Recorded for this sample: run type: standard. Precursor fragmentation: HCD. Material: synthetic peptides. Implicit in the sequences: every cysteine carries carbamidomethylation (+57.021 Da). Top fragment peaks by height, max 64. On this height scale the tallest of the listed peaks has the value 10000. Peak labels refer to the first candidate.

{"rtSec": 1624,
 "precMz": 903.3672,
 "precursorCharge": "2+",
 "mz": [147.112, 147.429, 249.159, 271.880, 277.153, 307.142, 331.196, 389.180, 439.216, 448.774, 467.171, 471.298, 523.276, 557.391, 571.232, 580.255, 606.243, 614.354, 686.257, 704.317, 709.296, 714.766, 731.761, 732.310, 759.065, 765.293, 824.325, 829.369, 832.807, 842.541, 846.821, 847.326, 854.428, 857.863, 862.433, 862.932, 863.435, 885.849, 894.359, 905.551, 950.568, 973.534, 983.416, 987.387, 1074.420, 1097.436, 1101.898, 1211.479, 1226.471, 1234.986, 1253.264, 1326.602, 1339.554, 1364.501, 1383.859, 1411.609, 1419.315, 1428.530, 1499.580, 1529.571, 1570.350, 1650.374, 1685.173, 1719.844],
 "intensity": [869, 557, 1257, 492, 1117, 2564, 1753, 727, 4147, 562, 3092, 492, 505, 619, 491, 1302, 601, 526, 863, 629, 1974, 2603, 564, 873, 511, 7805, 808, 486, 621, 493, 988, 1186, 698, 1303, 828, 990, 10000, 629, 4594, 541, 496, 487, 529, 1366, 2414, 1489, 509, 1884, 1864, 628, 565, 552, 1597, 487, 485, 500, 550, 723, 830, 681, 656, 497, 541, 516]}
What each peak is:
m/z 147.112: y1 +K
m/z 307.142: y2 +C
m/z 467.171: y3 +C
m/z 580.255: y4 +I
m/z 709.296: y5 +E
m/z 824.325: y6 +D
m/z 987.387: y7 +Y
m/z 1074.420: y8 +S
m/z 1211.479: y9 +H
m/z 606.243: y9 2+
m/z 686.257: y10 2+ +C
m/z 1428.530: y11 +G
m/z 714.766: y11 2+
m/z 1529.571: y12 +T
m/z 765.293: y12 2+
m/z 846.821: y13 2+ +Y
m/z 277.153: b2 +LY
m/z 732.310: b6
m/z 1097.436: b9 +SYD
m/z 1226.471: b10 +E
m/z 1339.554: b11 +I
m/z 1499.580: b12 +C
m/z 249.159: a2
m/z 704.317: a6
m/z 894.359: parent-H2O 2+
m/z 847.326: y13 2+ 13C
Peptide call: LYTGCHSYDEICCK 0.99
Modified residues: only the fixed ones
Monoisotopic mass: 1804.7219 Da
Precursor error: -1.1 ppm
Order not fixed by the main ion series: none